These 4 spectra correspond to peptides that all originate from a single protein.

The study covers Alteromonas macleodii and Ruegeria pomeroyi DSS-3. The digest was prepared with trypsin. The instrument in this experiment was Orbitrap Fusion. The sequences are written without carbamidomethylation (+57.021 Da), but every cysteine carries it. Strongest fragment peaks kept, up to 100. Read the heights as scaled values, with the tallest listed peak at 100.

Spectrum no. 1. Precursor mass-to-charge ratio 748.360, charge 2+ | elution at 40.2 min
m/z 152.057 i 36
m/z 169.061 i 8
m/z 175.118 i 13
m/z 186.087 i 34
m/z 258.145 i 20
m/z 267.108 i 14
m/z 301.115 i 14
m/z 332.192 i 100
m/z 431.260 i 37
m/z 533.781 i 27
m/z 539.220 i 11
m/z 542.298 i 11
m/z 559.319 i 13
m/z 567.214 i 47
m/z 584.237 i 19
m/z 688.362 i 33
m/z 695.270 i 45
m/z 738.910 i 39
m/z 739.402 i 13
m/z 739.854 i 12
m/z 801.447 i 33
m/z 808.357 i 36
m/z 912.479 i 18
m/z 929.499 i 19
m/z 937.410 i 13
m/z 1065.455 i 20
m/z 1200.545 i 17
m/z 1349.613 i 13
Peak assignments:
332.192: y3 +GQK
431.260: y4 +V
559.319: y5 +Q
688.362: y6 +E
801.447: y7 +I
929.499: y8 +Q
533.781: y9^2+ +H
186.087: b2 +AN
301.115: b3 +D
567.214: b5 +EH
695.270: b6 +Q
808.357: b7 +I
937.410: b8 +E
1065.455: b9 +Q
1349.613: b12 +VGQ
258.145: y2-NH3
542.298: y5-NH3
912.479: y8-NH3
169.061: b2-NH3
539.220: a5
739.854: precursor-NH3^2+
267.108: internal EH
Hits: {"ANDEHQIEQVGQK": "99%"}

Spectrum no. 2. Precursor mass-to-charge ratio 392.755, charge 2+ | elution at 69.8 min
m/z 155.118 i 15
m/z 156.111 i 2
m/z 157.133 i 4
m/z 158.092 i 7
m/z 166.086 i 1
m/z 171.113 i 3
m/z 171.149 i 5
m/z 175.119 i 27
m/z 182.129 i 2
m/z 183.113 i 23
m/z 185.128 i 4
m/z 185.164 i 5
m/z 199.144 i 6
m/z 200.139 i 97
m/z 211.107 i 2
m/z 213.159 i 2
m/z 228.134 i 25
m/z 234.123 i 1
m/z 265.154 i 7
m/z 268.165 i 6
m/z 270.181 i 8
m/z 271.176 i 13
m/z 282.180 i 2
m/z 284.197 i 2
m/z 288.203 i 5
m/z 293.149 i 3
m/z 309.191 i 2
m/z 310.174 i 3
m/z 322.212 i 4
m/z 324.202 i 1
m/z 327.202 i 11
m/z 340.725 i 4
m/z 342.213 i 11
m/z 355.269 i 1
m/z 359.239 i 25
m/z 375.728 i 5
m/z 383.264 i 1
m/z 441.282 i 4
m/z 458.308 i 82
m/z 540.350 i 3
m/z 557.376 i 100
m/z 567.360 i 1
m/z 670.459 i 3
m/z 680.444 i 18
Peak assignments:
175.119: y1 +R
288.203: y2 +L
359.239: y3 +A
458.308: y4 +V
557.376: y5 +V
670.459: y6 +L
228.134: b2 +NL
327.202: b3 +V
158.092: y1-NH3
271.176: y2-NH3
342.213: y3-NH3
441.282: y4-NH3
540.350: y5-NH3
211.107: b2-NH3
309.191: b3-H2O
310.174: b3-NH3
200.139: a2
157.133: internal AL-CO
171.113: internal VA
171.149: internal VV-CO
185.128: internal AL
185.164: internal LV-CO
199.144: internal VV
213.159: internal LV
270.181: internal VVA
284.197: internal VAL
383.264: internal LVVA
Hits: {"NLVVALR": "99%"}

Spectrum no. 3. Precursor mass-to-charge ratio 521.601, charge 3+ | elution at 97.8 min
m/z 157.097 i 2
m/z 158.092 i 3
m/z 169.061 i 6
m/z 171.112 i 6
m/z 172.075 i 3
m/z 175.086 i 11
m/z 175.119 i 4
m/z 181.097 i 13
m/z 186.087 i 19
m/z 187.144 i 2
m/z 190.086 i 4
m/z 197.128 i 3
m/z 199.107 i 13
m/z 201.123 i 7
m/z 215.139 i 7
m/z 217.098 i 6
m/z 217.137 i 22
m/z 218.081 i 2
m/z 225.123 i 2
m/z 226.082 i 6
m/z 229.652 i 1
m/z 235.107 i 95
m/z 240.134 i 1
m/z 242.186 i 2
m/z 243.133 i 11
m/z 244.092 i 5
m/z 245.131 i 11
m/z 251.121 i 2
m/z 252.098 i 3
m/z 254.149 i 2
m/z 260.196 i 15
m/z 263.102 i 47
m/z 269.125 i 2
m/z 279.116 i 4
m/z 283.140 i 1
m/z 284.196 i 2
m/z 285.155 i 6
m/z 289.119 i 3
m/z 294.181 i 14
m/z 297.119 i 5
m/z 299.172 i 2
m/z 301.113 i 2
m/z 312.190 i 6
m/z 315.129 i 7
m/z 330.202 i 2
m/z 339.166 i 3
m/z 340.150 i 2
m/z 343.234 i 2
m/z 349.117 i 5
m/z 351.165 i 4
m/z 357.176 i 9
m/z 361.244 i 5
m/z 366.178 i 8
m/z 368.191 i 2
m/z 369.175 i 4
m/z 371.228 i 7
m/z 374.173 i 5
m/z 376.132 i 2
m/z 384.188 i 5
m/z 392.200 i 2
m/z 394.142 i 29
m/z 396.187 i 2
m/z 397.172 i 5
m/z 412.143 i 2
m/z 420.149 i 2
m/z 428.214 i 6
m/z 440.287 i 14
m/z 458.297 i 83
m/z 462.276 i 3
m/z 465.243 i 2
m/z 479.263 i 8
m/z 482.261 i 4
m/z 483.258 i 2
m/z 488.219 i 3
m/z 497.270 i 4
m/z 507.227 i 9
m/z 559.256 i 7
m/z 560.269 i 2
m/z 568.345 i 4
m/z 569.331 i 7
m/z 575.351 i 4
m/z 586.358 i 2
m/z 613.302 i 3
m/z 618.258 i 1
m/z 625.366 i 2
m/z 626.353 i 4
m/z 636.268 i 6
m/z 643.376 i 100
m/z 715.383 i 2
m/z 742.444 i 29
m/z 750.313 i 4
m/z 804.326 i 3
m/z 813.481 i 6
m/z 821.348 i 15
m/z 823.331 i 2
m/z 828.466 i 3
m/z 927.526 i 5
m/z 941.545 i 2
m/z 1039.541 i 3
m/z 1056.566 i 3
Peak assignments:
260.196: y2 +IK
361.244: y3 +T
458.297: y4 +P
229.652: y4^2+
586.358: y5 +Q
643.376: y6 +G
742.444: y7 +V
813.481: y8 +A
927.526: y9 +N
1056.566: y10 +E
483.258: y13^3+ +FML
263.102: b2 +DF
394.142: b3 +M
507.227: b4 +L
636.268: b5 +E
750.313: b6 +N
821.348: b7 +A
242.186: y2-H2O
343.234: y3-H2O
440.287: y4-H2O
568.345: y5-H2O
569.331: y5-NH3
625.366: y6-H2O
626.353: y6-NH3
1039.541: y10-NH3
715.383: y13-H2O^2+
376.132: b3-H2O
618.258: b5-H2O
804.326: b7-NH3
235.107: a2
157.097: internal VG
158.092: internal NA-CO
171.112: internal AV
181.097: internal PT-H2O
186.087: internal NA
187.144: internal TI-CO
197.128: internal TI-H2O
199.107: internal PT
215.139: internal TI
217.137: internal ML-CO
225.123: internal LE-H2O
226.082: internal EN-H2O
243.133: internal LE
244.092: internal EN
245.131: internal ML
251.121: internal FM-CO
279.116: internal FM
283.140: internal GQP
285.155: internal NAV
294.181: internal PTI-H2O
297.119: internal ENA-H2O
312.190: internal PTI
315.129: internal ENA
339.166: internal LEN-H2O
357.176: internal LEN
374.173: internal MLE
384.188: internal GQPT
392.200: internal FML
428.214: internal LENA
488.219: internal MLEN
Hits: {"DFMLENAVGQPTIK": "99%"}

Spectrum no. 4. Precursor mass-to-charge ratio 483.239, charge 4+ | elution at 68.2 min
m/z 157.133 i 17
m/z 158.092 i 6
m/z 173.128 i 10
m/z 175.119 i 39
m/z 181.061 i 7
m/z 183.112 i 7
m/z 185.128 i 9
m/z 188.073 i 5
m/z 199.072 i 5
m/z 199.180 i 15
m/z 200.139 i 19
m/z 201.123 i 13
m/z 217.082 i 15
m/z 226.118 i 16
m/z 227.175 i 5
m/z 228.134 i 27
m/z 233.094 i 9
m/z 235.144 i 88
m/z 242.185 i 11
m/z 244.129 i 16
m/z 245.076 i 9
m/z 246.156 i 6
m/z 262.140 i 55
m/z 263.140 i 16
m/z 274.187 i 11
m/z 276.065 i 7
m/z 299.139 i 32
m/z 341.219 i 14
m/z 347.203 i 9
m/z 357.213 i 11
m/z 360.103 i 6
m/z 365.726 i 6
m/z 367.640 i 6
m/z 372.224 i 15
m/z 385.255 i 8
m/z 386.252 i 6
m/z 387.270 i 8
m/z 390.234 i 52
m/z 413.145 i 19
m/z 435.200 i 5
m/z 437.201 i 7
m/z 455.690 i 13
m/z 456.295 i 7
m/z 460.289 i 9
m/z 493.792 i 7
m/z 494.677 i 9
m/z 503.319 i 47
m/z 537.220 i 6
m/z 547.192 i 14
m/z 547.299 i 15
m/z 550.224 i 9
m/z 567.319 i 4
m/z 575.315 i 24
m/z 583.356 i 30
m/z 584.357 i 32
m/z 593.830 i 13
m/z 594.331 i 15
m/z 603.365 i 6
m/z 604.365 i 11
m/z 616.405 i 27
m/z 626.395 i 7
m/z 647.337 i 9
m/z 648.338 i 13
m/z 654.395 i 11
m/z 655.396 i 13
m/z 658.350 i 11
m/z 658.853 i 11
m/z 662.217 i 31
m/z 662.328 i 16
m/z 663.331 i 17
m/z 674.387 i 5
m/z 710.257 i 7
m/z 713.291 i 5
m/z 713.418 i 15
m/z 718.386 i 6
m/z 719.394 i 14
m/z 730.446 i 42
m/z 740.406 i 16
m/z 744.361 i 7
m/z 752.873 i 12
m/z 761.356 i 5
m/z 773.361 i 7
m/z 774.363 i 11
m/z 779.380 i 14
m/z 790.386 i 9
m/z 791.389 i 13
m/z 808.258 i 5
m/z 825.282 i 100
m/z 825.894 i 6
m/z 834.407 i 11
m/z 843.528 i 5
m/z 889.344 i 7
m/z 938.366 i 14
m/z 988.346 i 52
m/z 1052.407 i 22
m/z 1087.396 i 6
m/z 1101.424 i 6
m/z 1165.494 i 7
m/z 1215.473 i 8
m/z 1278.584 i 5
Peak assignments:
262.140: y2 +DK
390.234: y3 +K
503.319: y4 +I
616.405: y5 +L
730.446: y6 +N
365.726: y6^2+
843.528: y7 +I
752.873: y12^2+
834.407: y13^2+ +Y
263.140: b2 +VY
244.129: y2-H2O
372.224: y3-H2O
713.418: y6-NH3
357.213: y6-NH3^2+
744.361: y12-NH3^2+
825.894: b13-H2O^2+
235.144: a2
341.219: internal INL
435.200: internal YDR
547.192: internal DRDC
550.224: internal YDRD
Hits: {"VYYDRDCDINLIKDK": "99%"}
Probably co-isolated: DEDFAPLR, 2+, precursor 481.73. Ions: y1 175.119, b2 245.076, b3 360.103, y3 385.255, y4 456.295, y5 603.365, y6 718.386

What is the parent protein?
Ketol-acid reductoisomerase (NADP(+)) (ilvC, Q5LTP7, Ruegeria pomeroyi).

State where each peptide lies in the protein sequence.
VYYDRDCDINLIKDK (3-17), NLVVALR (42-48), DFMLENAVGQPTIK (291-304), ANDEHQIEQVGQK (309-321).

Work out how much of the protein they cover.
49 of 340 residues; coverage 14%.